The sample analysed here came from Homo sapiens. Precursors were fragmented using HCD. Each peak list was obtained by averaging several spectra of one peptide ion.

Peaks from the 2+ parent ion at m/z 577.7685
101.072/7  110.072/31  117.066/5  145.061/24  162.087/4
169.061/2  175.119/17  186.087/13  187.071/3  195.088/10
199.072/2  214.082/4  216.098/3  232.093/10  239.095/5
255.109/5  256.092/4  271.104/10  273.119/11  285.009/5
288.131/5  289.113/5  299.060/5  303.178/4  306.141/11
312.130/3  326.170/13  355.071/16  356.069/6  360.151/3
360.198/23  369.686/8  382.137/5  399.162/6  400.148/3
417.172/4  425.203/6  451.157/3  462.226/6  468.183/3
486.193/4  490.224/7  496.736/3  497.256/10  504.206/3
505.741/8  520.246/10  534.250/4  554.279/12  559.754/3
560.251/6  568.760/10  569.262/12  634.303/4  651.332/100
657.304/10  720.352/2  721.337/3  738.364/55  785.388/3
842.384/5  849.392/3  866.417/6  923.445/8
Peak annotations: [(175.119, "y1 +R"), (303.178, "y2 +Q"), (360.198, "y3 +G"), (497.256, "y4 +H"), (554.279, "y5 +G"), (651.332, "y6 +P"), (326.170, "y6++"), (738.364, "y7 +S"), (369.686, "y7++"), (866.417, "y8 +Q"), (923.445, "y9 +G"), (462.226, "y9++"), (505.741, "y10++ +S"), (534.250, "y11++ +G"), (145.061, "b2 +SG"), (232.093, "b3 +S"), (289.113, "b4 +G"), (417.172, "b5 +Q"), (504.206, "b6 +S"), (634.303, "y6-NH3"), (720.352, "y7-H2O"), (721.337, "y7-NH3"), (849.392, "y8-NH3"), (425.203, "y8-NH3++"), (496.736, "y10-H2O++"), (214.082, "b3-H2O"), (271.104, "b4-H2O"), (399.162, "b5-H2O"), (400.148, "b5-NH3"), (486.193, "b6-H2O"), (117.066, "a2"), (568.760, "prec-H2O++"), (186.087, "internal-GQ"), (195.088, "internal-GH"), (216.098, "internal-QS"), (255.109, "internal-SGQ-H2O"), (273.119, "internal-SGQ"), (360.151, "internal-SGQS"), (101.072, "imm. Q"), (110.072, "imm. H"), (569.262, "prec-H2O++ 13C")]
Suggested sequence: SGSGQSPGHGQR
Certainty: very strong, 99%
Species: Homo sapiens